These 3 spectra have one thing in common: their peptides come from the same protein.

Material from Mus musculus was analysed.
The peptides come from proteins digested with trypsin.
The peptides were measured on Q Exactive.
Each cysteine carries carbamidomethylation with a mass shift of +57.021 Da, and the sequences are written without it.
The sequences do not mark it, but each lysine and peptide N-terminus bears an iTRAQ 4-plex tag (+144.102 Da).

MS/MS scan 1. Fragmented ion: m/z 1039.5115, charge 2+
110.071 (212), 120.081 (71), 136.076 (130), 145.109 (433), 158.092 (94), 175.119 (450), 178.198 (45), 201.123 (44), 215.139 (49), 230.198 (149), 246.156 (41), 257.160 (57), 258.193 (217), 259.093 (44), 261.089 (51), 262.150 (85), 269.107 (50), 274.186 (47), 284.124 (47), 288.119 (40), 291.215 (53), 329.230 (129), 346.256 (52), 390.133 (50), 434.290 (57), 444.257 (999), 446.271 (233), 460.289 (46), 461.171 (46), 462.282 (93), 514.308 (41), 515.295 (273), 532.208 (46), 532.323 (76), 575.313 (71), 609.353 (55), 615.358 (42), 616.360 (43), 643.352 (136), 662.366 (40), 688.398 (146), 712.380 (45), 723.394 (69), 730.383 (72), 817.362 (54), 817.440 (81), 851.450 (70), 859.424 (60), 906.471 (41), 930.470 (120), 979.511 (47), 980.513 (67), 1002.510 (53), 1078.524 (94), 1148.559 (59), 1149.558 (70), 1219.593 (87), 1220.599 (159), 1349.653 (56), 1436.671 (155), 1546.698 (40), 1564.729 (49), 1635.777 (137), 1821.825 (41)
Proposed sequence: LADAQSEAAMEEIEATVR (prob. 99%)
Peak labels:
* 444.257 = b3+
* 175.119 = y1+
* 145.109 = cleaved tag
* 515.295 = b4+
* 446.271 = y4+
* 258.193 = b1+
* 230.198 = a1+
* 688.398 = y6+
* 643.352 = b5+
* 329.230 = b2+
* 930.470 = b8+
* 158.092 = y1-NH3+
* 1219.593 = y11+
* 817.440 = y7+
* 730.383 = b6+
* 575.313 = y5+
* 1149.558 = y10+ isotope
* 859.424 = b7+
* 1148.559 = y10+
* 257.160 = y2-NH3+
* 261.089 = internal-ME
* 390.133 = internal-MEE
* 274.186 = y2+
* 461.171 = internal-AMEE
* 712.380 = b6-H2O+
* 259.093 = internal-EE
* 201.123 = internal-TV
* 615.358 = a5+
* 288.119 = internal-SEA
* 1546.698 = y14-NH3+

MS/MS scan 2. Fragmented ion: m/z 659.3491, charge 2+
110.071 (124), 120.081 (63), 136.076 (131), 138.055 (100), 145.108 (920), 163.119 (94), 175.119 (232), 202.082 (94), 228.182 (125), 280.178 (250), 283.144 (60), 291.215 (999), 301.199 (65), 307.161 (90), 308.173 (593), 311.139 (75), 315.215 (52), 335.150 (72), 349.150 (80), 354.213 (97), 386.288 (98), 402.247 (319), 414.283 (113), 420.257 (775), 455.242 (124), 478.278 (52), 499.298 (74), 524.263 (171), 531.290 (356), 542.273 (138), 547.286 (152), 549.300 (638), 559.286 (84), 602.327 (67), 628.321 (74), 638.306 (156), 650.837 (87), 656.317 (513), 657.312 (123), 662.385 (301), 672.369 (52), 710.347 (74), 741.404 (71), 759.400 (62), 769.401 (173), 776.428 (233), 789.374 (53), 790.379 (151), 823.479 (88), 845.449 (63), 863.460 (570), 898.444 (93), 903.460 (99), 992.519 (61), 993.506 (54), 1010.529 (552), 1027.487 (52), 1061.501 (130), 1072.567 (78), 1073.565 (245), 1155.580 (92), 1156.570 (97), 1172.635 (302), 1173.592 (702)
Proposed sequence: YFSNIEEK (prob. 99%)
Peak labels:
* 291.215 = y1+
* 145.108 = cleaved tag
* 420.257 = y2+
* 549.300 = y3+
* 308.173 = b1+
* 863.460 = y6+
* 1010.529 = y7+
* 656.317 = b4+
* 531.290 = y3-H2O+
* 402.247 = y2-H2O+
* 662.385 = y4+
* 280.178 = a1+
* 776.428 = y5+
* 769.401 = b5+
* 524.263 = b3-H2O+
* 638.306 = b4-H2O+
* 542.273 = b3+
* 136.076 = immonium Y
* 455.242 = b2+
* 202.082 = internal-SN
* 898.444 = b6+
* 650.837 = precursor-NH3++
* 349.150 = internal-FSN
* 628.321 = a4+
* 741.404 = a5+
* 120.081 = immonium F
* 845.449 = y6-H2O+
* 759.400 = y5-NH3+
* 992.519 = y7-H2O+
* 993.506 = y7-NH3+
* 1027.487 = b7+

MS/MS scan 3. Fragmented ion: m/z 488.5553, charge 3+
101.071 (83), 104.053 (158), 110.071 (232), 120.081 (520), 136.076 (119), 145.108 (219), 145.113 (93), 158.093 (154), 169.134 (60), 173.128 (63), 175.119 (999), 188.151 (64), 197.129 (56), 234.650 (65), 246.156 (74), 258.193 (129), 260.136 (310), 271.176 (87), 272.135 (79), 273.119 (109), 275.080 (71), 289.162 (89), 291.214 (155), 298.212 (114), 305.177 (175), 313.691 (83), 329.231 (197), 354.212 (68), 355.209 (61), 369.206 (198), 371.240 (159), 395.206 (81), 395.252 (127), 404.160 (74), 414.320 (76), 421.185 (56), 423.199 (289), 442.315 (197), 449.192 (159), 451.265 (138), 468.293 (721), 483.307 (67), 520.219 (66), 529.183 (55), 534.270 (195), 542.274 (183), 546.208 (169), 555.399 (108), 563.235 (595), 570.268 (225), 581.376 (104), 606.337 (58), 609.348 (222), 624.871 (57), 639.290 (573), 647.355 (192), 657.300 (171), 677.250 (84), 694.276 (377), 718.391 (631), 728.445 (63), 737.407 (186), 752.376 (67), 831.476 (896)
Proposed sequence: DYFSLMNCNR (prob. 99%)
Peak labels:
* 175.119 = y1+
* 563.235 = y4+
* 639.290 = b4-H2O+
* 120.081 = immonium F
* 694.276 = y5+
* 260.136 = b1+
* 423.199 = b2+
* 570.268 = b3+
* 145.108 = cleaved tag
* 542.274 = a3+
* 657.300 = b4+
* 546.208 = y4-NH3+
* 449.192 = y3+
* 104.053 = immonium M
* 158.093 = y1-NH3+
* 136.076 = immonium Y
* 289.162 = y2+
* 677.250 = y5-NH3+
* 395.206 = a2+
* 272.135 = y2-NH3+
* 275.080 = internal-NC
* 752.376 = b5-H2O+

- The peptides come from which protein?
  Iron-sulfur cluster co-chaperone protein HscB (Hscb, Q8K3A0).

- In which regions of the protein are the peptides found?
  DYFSLMNCNR (71-80), LADAQSEAAMEEIEATVR (171-188), YFSNIEEK (219-226).

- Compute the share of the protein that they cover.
  Residue count: 36 covered of 234 total (15%).